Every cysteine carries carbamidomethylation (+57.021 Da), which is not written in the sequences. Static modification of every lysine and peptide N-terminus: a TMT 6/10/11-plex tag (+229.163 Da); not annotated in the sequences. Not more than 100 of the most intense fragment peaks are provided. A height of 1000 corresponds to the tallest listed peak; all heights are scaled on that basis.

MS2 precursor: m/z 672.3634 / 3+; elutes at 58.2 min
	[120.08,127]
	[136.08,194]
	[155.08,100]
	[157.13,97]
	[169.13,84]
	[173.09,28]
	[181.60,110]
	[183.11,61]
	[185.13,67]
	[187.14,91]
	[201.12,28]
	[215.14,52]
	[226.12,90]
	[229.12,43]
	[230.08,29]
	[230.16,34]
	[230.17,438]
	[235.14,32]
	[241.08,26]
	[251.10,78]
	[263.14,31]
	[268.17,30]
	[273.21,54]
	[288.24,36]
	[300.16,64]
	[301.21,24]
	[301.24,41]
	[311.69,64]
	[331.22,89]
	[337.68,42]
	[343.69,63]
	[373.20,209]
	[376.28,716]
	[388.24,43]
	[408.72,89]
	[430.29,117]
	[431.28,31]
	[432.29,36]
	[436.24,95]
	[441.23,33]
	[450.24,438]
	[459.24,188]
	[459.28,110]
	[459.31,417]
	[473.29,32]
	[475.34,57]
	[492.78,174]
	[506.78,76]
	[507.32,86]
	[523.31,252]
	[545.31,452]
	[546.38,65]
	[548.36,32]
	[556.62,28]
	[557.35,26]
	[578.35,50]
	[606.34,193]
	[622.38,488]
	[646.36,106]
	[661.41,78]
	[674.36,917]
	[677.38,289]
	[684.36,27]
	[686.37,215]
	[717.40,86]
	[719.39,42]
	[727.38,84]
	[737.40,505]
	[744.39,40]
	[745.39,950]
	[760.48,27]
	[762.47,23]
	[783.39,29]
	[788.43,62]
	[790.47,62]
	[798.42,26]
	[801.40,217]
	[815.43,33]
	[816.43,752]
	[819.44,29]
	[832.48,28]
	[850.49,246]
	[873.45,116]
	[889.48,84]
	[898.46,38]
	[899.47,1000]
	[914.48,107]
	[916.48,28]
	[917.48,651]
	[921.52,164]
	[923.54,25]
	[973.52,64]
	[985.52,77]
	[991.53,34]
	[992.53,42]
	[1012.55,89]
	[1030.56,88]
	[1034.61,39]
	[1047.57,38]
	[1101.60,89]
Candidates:
  TVDEAATLALDYM(+15.99)K 99%
Chemical formula: C83[13C]8H149N17[15N]2O29S
Calculated mass: 2014.0698 Da
Intensity explained: 72%
Bond coverage: 13 of 13
Order not shown by the fragments: none
Fragment assignments: y1 = 376.28 | y2 = 523.31 | y3 = 686.37 | y3^2 = 343.69 | y4 = 801.40 | y5 = 914.48 | y6 = 985.52 | b1 = 331.22 | b2 = 430.29 | b3 = 545.31 | b4 = 674.36 | b5 = 745.39 | b6 = 816.43 | b7 = 917.48 | b8 = 1030.56 | b9 = 1101.60 | y2-CH4SO = 459.31 | y3-CH4SO = 622.38 | y3-CH4SO^2 = 311.69 | y4-CH4SO = 737.40 | y4-H2O = 783.39 | y5-CH4SO = 850.49 | y6-CH4SO = 921.52 | y7-CH4SO = 1034.61 | b5-H2O = 727.38 | b6-H2O = 798.42 | b7-H2O = 899.47 | b8-H2O = 1012.55 | a4 = 646.36 | a5 = 717.40 | a6 = 788.43 | a7 = 889.48 | internal AT-H2O = 155.08 | internal LA-CO = 157.13 | internal AT = 173.09 | internal LA = 185.13 | internal TL-CO = 187.14 | internal LD-CO = 201.12 | internal TL = 215.14 | internal LD = 229.12 | internal ALD = 300.16 | Imm-Y = 136.08 | cleaved tag = 230.17

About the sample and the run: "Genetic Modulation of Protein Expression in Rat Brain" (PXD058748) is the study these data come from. The origin of the sample is Rattus norvegicus. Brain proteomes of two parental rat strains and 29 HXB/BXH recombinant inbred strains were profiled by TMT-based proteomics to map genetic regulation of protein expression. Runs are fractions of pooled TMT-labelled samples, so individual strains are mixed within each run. Experimental condition: material: whole brain. Peptides were produced with trypsin as the protease. Acquisition details: instrument Orbitrap Fusion, fragmentation HCD.